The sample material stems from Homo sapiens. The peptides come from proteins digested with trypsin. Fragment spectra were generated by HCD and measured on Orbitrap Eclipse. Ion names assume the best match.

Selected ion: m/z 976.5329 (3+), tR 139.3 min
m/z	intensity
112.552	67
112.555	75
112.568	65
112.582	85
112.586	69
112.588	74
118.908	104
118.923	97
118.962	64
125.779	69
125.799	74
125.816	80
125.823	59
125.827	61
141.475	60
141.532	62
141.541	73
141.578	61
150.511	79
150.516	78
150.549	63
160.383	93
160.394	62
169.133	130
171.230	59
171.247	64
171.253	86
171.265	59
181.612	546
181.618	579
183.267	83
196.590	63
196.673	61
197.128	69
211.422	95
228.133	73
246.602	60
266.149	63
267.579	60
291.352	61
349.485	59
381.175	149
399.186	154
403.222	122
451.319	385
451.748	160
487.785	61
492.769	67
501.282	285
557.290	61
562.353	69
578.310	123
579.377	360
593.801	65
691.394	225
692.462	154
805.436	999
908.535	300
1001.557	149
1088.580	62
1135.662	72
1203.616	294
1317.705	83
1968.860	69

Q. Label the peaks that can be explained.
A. b5+ 805.436 | y1+ 451.319 | y2+ 579.377 | y5+ 908.535 | b9+ 1203.616 | b4+ 691.394 | internal-PVSD 399.186 | y3+ 692.462 | b7+ 1001.557 | b3+ 578.310 | y7+ 1135.662 | y2-NH3+ 562.353 | b8+ 1088.580

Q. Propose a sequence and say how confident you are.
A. [+304.2071]-GESLNPVSDLFSELNISEIQK[+304.2071]
Match probability: 0.99

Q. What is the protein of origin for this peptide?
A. Protein bicaudal D homolog 1 (BICD1, Q96G01), residues 308 to 328.